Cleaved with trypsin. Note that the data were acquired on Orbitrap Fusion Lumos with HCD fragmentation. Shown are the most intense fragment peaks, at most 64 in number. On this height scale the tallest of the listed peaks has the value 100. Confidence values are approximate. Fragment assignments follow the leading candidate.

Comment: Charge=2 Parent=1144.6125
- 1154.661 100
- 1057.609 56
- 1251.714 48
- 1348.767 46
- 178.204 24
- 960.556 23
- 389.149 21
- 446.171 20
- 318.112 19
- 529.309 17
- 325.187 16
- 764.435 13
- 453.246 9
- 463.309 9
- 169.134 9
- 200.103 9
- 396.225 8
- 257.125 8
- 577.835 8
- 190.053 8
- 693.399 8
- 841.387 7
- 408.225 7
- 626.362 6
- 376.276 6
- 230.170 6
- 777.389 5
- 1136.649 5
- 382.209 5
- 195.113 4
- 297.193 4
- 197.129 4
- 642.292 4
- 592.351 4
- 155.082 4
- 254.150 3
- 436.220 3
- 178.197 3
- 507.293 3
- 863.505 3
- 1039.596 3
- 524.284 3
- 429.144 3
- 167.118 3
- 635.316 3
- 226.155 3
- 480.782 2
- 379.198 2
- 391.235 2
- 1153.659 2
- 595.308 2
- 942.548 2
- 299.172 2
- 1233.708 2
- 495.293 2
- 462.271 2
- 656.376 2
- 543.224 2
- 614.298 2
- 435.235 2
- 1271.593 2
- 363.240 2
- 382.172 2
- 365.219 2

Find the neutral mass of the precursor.
The m/z less the proton mass (1.00728), all multiplied by 2, is 2287.210 Da.

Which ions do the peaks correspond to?
376.28 y1 +K[+229.1629]; 463.31 y2 +S; 592.35 y3 +E; 693.40 y4 +T; 764.44 y5 +A; 863.51 y6 +V; 960.56 y7 +P; 1057.61 y8 +P; 1154.66 y9 +P; 1251.71 y10 +P; 626.36 y10²⁺; 1348.77 y11 +P; 190.05 b1 +[+42.0106]-M[+15.9949]; 318.11 b2 +Q; 389.15 b3 +A; 446.17 b4 +G; 543.22 b5 +P; 642.29 b6 +V; 841.39 b8 +QA; 942.55 y7-H2O; 1039.60 y8-H2O; 1136.65 y9-H2O; 1233.71 y10-H2O; 382.17 b4-CH4SO; 429.14 b4-NH3; 777.39 b8-CH4SO; 614.30 a6; 155.08 int GP; 167.12 int PP-CO; 169.13 int PV-CO; 195.11 int PP; 197.13 int PV; 200.10 int QA; 254.15 int GPV; 257.13 int QAG; 299.17 int VQA; 325.19 int PVQ; 365.22 int AVPP; 382.21 int GPVQ; 391.24 int VPPP; 396.23 int PVQA; 462.27 int PPPVA; 495.29 int PVQAV; 595.31 int PPVATE; 230.17 whole tag

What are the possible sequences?
1) [+42.0106]-M[+15.9949]QAGPVQAVPPPPPVATESK[+229.1629] [0.99]

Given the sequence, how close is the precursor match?
The m/z should be 1144.6115 in theory, so the error is +0.8 ppm.

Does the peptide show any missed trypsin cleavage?
It has none.

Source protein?
Splicing factor 3A subunit 1 (Sf3a1, Q8K4Z5), residues 1 to 20; number of other genes with the same peptide: 1.